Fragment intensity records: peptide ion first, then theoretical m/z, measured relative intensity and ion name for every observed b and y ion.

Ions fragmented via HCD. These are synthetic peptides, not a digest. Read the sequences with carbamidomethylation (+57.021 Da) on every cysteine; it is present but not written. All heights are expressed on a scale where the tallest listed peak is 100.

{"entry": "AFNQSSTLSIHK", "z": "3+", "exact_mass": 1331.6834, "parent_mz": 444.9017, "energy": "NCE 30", "peak_mz": [147.113,219.113,242.648,284.172,299.190,333.156,349.713,393.229,397.256,436.745,461.214,484.288,500.775,548.246,557.796,597.372,631.330,698.420,785.452,872.484,1000.542], "int": [24,42,7,80,7,7,8,6,21,10,5,100,9,5,28,55,7,43,50,96,7], "assignment": ["y1","b2","y4^2","y2","y5^2","b3","y6^2","y7^2","y3","y8^2","b4","y4","y9^2","b5","y10^2","y5","y11^2","y6","y7","y8","y9"]}

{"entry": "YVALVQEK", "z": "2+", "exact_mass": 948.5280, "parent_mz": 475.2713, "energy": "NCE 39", "peak_mz": [147.113,263.139,276.155,334.176,404.214,503.282,616.366,687.404,786.472], "int": [30,77,53,21,53,87,35,100,12], "assignment": ["y1","b2","y2","b3","y3","y4","y5","y6","y7"]}

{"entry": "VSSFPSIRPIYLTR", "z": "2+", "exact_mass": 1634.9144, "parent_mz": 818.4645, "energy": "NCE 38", "peak_mz": [175.119,187.108,274.140,276.167,389.251,516.322,552.314,608.364,681.898,725.414,762.451,768.930,874.478,1084.615,1215.721,1247.678,1461.810], "int": [100,26,17,13,9,4,9,30,13,9,87,9,13,9,4,9,9], "assignment": ["y1","b2","b3","y2","y3","y8^2","y4","y10^2","y11^2","y12^2","y6","y13^2","b8","b10","y10","b11","b13"]}

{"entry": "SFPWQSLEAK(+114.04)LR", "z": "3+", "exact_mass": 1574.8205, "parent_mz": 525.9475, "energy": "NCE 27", "peak_mz": [175.119,235.108,288.203,301.193,529.801,530.341,601.378,622.841,671.367,730.421,733.330,843.505,930.537,1058.595,1244.675], "int": [3,18,7,4,1,7,17,7,100,21,1,4,14,14,1], "assignment": ["y1","b2","y2","y4^2","y8^2","y3","y4","y9^2","y10^2","y5","b6","y6","y7","y8","y9"]}

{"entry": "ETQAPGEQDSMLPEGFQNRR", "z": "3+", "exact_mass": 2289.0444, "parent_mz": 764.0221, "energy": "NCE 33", "peak_mz": [175.119,359.156,389.209,430.193,502.257,558.799,624.319,667.835,725.349,777.411,789.378,853.899,882.410,930.937,966.455,1003.507,1030.484,1334.663], "int": [4,6,3,3,4,1,1,25,6,4,8,4,16,100,18,2,3,1], "assignment": ["y1","b3","y6^2","b4","y8^2","y9^2","y10^2","y11^2","y12^2","y6","y13^2","y14^2","y15^2","y16^2","y17^2","y8","y18^2","y11"]}

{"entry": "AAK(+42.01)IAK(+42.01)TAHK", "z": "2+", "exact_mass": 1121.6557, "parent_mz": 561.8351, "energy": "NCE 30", "peak_mz": [143.081,147.113,284.172,313.187,355.209,426.271,456.257,490.798,497.308,526.317,626.362,667.414,697.399,810.483,976.557,980.589], "int": [8,16,10,100,2,10,13,56,6,17,22,2,90,77,2,11], "assignment": ["b2","y1","y2","b3","y3","b4","y4","y8^2","b5","y9^2","y5","b6","y6","y7","b9","y8"]}

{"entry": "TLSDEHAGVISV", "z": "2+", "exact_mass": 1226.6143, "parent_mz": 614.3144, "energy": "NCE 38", "peak_mz": [118.086,205.118,215.139,302.171,683.299,754.337,811.358,910.427,1013.490,1023.511], "int": [44,100,34,2,28,26,62,59,10,7], "assignment": ["y1","y2","b2","b3","b6","b7","b8","b9","y10","b10"]}

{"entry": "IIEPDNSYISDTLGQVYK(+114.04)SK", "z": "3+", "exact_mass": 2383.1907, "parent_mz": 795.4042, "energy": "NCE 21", "peak_mz": [147.113,227.175,234.145,356.218,462.251,476.283,518.793,569.317,639.346,670.346,726.888,738.414,769.373,808.420,851.936,866.473,908.957,923.495,932.436,966.471,1014.997,1036.579,1045.520,1079.519,1136.061,1137.626,1247.579,1339.685,1348.627], "int": [1,29,3,20,2,3,1,2,9,3,2,6,1,3,2,3,1,17,3,1,100,3,3,56,5,1,1,3,3], "assignment": ["y1","b2","y2","b3","y7^2","y3","y8^2","y9^2","y4","y11^2","y12^2","y5","b7","y13^2","y14^2","y6","y15^2","y7","b8","y16^2","y17^2","y8","b9","y18^2","y19^2","y9","b11","y11","b12"]}

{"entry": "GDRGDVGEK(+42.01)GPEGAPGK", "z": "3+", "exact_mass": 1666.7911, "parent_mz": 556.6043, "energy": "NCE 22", "peak_mz": [147.113,204.134,301.187,328.174,356.685,372.224,393.672,429.246,441.738,478.725,501.205,506.259,507.236,534.770,555.762,558.288,584.304,600.274,620.284,648.794,655.341,657.295,684.313,712.362,732.839,761.350,786.338,882.468,956.443,1013.465], "int": [3,5,61,53,46,5,12,15,42,78,5,5,51,11,3,6,2,19,14,9,62,11,58,100,5,3,27,16,26,22], "assignment": ["y1","y2","y3","y7^2","y8^2","y4","b8^2","y5","y9^2","b9^2","b5","y10^2","b10^2","y11^2","b11^2","y6","y12^2","b6","b12^2","b13^2","y7","b7","b14^2","y8","b15^2","b16^2","b8","y9","b9","b10"]}

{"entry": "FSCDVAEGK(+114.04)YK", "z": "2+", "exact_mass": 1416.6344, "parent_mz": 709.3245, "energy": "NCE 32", "peak_mz": [147.113,235.108,310.176,510.165,552.314,592.274,609.336,738.378,809.415,908.484,1023.511,1183.541,1270.573], "int": [21,11,12,21,8,6,44,36,100,30,42,24,11], "assignment": ["y1","b2","y2","b4","y3","y9^2","y4","y5","y6","y7","y8","y9","y10"]}

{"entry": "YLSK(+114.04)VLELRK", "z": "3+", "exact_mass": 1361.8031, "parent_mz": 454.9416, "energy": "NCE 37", "peak_mz": [147.113,277.155,303.214,329.716,364.187,416.298,500.319,543.835,545.341,600.377,658.425,705.393,757.493,999.631,1086.663], "int": [23,13,9,3,4,48,8,18,66,2,96,3,100,5,7], "assignment": ["y1","b2","y2","y5^2","b3","y3","y7^2","y8^2","y4","y9^2","y5","b5","y6","y7","y8"]}

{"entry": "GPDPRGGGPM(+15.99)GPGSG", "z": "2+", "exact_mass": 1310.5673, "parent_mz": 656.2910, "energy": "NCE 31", "peak_mz": [155.081,163.071,270.108,317.146,374.167,469.711,498.222,521.740,523.262,546.748,575.259,618.255,618.775,637.305,675.277,694.327,789.320,938.415,995.436,1042.474,1157.500], "int": [40,6,39,100,98,19,36,50,14,20,28,17,44,12,6,21,7,84,89,39,10], "assignment": ["b2","y2","b3","y4","y5","b10^2","b11^2","y12^2","b5","b12^2","b13^2","y7","b14^2","b7","y8","b8","y10","b10","b11","y12","y13"]}

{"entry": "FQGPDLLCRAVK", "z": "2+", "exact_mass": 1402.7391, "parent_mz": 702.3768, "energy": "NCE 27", "peak_mz": [147.113,246.181,276.134,317.218,333.156,430.263,473.319,536.303,544.271,545.235,564.813,579.790,628.843,629.324,633.350,658.320,746.434,771.404,859.518,974.545,1071.598,1087.535,1128.619,1158.572,1257.641], "int": [19,5,52,3,15,2,6,18,1,10,100,13,19,19,15,3,19,2,21,4,19,2,87,6,16], "assignment": ["y1","y2","b2","y3","b3","y7^2","y4","y9^2","b9^2","b5","y10^2","b10^2","y11^2","b11^2","y5","b6","y6","b7","y7","y8","y9","b9","y10","b10","b11"]}

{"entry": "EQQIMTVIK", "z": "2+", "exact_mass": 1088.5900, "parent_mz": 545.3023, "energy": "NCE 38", "peak_mz": [147.113,258.108,260.197,359.265,386.167,460.313,591.353,704.438,832.496], "int": [98,20,100,25,9,43,72,27,16], "assignment": ["y1","b2","y2","y3","b3","y4","y5","y6","y7"]}